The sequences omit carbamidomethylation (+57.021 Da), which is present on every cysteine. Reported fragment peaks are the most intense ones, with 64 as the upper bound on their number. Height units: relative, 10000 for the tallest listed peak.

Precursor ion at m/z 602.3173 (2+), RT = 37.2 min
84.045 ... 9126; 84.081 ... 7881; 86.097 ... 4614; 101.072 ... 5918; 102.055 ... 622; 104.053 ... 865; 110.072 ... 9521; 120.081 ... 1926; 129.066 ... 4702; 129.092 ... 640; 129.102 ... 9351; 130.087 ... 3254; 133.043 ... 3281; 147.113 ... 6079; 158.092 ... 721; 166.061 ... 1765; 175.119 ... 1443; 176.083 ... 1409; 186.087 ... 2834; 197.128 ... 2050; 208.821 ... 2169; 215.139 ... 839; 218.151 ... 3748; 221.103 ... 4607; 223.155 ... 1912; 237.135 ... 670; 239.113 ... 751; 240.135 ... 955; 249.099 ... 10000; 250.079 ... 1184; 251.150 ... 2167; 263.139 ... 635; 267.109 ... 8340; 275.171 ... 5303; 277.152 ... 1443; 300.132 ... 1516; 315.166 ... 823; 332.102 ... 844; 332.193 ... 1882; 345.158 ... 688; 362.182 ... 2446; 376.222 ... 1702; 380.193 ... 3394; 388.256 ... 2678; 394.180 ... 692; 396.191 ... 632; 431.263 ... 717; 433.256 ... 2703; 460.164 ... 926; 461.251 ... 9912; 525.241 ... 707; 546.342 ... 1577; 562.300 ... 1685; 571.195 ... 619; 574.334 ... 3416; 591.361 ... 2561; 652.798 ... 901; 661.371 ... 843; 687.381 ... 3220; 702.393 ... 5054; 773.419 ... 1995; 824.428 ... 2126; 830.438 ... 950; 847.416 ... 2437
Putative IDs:
- EHLYVMVNAK (near certain)
Theoretical neutral mass: 1202.6118 Da
Share of listed intensity explained: 50%
Bond coverage: 8 of 9
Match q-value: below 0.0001
Source protein: Methylosome subunit pICln (CLNS1A, A0ABI8AGU2)
Residues: 76-85
Protein's organism: Felis catus
Measured neutral mass: 1202.620 Da
Order not fixed by the main ion series: E1-H2
Marked peaks:
84.045 ... 9126 immonium E-H2O; 84.081 ... 7881 immonium K-NH3; 86.097 ... 4614 immonium L/I; 101.072 ... 5918 ?; 102.055 ... 622 a1+; 104.053 ... 865 immonium M; 110.072 ... 9521 immonium H; 120.081 ... 1926 ?; 129.066 ... 4702 ?; 129.092 ... 640 ?; 129.102 ... 9351 y1-H2O+; 130.087 ... 3254 y1-NH3+; 133.043 ... 3281 ?; 147.113 ... 6079 y1+; 158.092 ... 721 ?; 166.061 ... 1765 ?; 175.119 ... 1443 ?; 176.083 ... 1409 ?; 186.087 ... 2834 ?; 197.128 ... 2050 ?; 208.821 ... 2169 ?; 215.139 ... 839 ?; 218.151 ... 3748 y2+; 221.103 ... 4607 ?; 223.155 ... 1912 ?; 237.135 ... 670 ?; 239.113 ... 751 a2+; 240.135 ... 955 ?; 249.099 ... 10000 b2-H2O+; 250.079 ... 1184 ?; 251.150 ... 2167 ?; 263.139 ... 635 ?; 267.109 ... 8340 b2+; 275.171 ... 5303 ?; 277.152 ... 1443 ?; 300.132 ... 1516 ?; 315.166 ... 823 y3-NH3+; 332.102 ... 844 ?; 332.193 ... 1882 y3+; 345.158 ... 688 int(MVN); 362.182 ... 2446 b3-H2O+; 376.222 ... 1702 int(LYV); 380.193 ... 3394 b3+; 388.256 ... 2678 ?; 394.180 ... 692 int(YVM); 396.191 ... 632 ?; 431.263 ... 717 y4+; 433.256 ... 2703 ?; 460.164 ... 926 ?; 461.251 ... 9912 ?; 525.241 ... 707 b4-H2O+; 546.342 ... 1577 ?; 562.300 ... 1685 y5+; 571.195 ... 619 ?; 574.334 ... 3416 ?; 591.361 ... 2561 ?; 652.798 ... 901 ?; 661.371 ... 843 y6+; 687.381 ... 3220 ?; 702.393 ... 5054 ?; 773.419 ... 1995 ?; 824.428 ... 2126 y7+; 830.438 ... 950 ?; 847.416 ... 2437 ?

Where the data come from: Sample origin: Felis catus. Conditions of this sample: material: brain tissue; health: healthy. The proteins were cleaved with trypsin. Fragment spectra were generated by HCD and measured on Q Exactive HF.